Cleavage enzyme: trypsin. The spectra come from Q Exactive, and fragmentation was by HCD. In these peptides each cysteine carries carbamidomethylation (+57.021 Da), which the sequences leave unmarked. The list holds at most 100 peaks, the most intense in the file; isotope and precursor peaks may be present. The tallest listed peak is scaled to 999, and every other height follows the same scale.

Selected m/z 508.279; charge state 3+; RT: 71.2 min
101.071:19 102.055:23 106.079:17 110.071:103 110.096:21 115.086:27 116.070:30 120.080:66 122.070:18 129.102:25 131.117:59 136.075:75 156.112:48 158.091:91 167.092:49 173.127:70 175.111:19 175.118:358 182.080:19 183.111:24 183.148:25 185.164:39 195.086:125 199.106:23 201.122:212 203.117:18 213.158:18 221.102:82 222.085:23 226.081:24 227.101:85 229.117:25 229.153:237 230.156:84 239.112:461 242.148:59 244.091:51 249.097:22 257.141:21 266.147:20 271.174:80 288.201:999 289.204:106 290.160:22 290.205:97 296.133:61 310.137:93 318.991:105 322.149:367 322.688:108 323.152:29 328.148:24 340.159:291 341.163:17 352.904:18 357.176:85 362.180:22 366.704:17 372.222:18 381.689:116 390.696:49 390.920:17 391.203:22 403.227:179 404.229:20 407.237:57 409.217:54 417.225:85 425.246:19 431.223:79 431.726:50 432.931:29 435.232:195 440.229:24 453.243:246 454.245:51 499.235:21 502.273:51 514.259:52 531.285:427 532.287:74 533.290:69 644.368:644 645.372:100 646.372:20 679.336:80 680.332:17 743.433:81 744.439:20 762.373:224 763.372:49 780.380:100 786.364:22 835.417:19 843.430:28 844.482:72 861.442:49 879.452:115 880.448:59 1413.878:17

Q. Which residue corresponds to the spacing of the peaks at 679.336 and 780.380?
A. Subtraction gives 101.044, which matches the residue mass of threonine (T) (101.048).

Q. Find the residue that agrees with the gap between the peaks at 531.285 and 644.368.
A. Gap 113.083: leucine or isoleucine (L/I), residue mass 113.084.

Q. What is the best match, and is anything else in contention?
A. {"THTIPETVLQDIR": "high, 99%"}

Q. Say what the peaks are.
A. {"101.071": "immonium Q", "102.055": "immonium E", "110.071": "immonium H", "158.091": "y1-NH3", "173.127": "internal TV-CO", "175.118": "y1", "183.111": "internal TV-H2O", "185.164": "internal VL-CO", "199.106": "internal PE-CO", "201.122": "internal TV", "213.158": "internal VL", "221.102": "b2-H2O", "227.101": "internal PE", "229.117": "internal DI", "239.112": "b2", "242.148": "internal LQ", "244.091": "internal QD", "257.141": "y4-H2O(2+)", "266.147": "y4(2+)", "271.174": "y2-NH3", "288.201": "y2", "289.204": "y2 iso1", "310.137": "internal PET-H2O", "322.149": "b3-H2O", "322.688": "y5(2+)", "323.152": "b3-H2O iso1", "328.148": "internal PET", "340.159": "b3", "341.163": "b3 iso1", "357.176": "internal LQD", "372.222": "y6(2+)", "381.689": "b7-H2O(2+)", "390.696": "b7(2+)", "403.227": "y3", "404.229": "y3 iso1", "425.246": "a4", "431.223": "b8-H2O(2+)", "431.726": "b8-H2O(2+) iso1", "435.232": "b4-H2O", "440.229": "b8(2+)", "453.243": "b4", "454.245": "b4 iso1", "502.273": "parent-H2O(3+)", "514.259": "y4-NH3", "531.285": "y4", "532.287": "y4 iso1", "644.368": "y5", "645.372": "y5 iso1", "646.372": "y5 iso2", "679.336": "b6", "743.433": "y6", "744.439": "y6 iso1", "762.373": "b7-H2O", "763.372": "b7-H2O iso1", "780.380": "b7", "844.482": "y7", "861.442": "b8-H2O", "879.452": "b8", "880.448": "b8 iso1"}

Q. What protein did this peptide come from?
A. Bm10378 (bma-exc-4, A0A0J9XYJ1), residues 272 to 284 (other genes whose proteins hold it: 1).